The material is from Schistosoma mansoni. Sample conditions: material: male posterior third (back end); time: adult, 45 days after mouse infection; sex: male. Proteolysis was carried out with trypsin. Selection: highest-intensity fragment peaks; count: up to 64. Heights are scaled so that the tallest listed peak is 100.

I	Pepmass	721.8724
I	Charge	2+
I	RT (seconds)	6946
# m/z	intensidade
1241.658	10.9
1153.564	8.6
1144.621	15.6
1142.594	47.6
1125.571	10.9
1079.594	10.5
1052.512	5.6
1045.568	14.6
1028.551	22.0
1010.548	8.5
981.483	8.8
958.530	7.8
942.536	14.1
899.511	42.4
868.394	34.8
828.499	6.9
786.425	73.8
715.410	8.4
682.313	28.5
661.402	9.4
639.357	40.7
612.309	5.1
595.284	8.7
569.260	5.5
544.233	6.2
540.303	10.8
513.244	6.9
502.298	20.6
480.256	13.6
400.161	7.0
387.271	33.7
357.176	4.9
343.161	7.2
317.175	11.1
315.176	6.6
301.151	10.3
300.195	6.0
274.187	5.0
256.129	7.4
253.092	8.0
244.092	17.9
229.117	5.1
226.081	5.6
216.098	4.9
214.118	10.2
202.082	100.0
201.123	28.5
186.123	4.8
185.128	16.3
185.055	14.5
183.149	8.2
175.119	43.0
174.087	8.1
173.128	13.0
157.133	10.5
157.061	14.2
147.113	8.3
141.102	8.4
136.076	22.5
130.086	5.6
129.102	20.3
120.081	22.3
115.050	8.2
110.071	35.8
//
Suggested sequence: SNVNEIFHDLVR - 0.99
Mods: none | Molecular formula: C63H99N19O20 | Mass error: -0.8 ppm | Cleavages seen: 10 of 11 | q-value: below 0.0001 | Species: Schistosoma mansoni
Peak labels: imm H 110.071, imm F 120.081, a2 174.087, y1 175.119, b2-NH3 185.055, internal NV-CO 186.123, internal DL-CO 201.123, b2 202.082, internal NV 214.118, internal NE-CO 216.098, internal NE-H2O 226.081, internal DL 229.117, internal NE 244.092, internal HD 253.092, y2 274.187, b3 301.151, internal VNE 343.161, internal NEI 357.176, y3 387.271, internal FHD 400.161, y4 502.298, internal IFHD 513.244, b5 544.233, y5 639.357, y6 786.425, y7 899.511, y8-H2O 1010.548, y8 1028.551, y9-NH3 1125.571, y9 1142.594, y10 1241.658